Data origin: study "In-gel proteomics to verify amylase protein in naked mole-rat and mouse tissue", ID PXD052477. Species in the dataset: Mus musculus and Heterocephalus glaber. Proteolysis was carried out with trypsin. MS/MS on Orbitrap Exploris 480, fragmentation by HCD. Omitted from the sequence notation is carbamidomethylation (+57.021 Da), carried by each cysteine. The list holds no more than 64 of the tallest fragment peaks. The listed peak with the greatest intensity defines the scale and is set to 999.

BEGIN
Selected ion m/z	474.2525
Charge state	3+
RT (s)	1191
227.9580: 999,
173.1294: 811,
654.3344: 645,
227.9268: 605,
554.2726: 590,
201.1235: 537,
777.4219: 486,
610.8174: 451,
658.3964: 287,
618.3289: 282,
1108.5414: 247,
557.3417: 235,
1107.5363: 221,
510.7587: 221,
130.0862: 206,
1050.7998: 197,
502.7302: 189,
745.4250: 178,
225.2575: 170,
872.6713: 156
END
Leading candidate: ISLSNESSNRVSK (confidence 90%)
PTMs: none; Chemical formula: C57H101N19O23; Precursor mass error: +2.7 ppm; Matched intensity: 57%; Cleavages seen: 5 of 12; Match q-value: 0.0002
Peak assignments:
y(1)-17: 130.0862
a(2): 173.1294
b(2): 201.1235
y(9)^2: 510.7587
y(10)^2: 554.2726
y(11)^2: 610.8174
y(12)^2: 654.3344
y(7): 777.4219
y(10): 1107.5363
y(10)+i: 1108.5414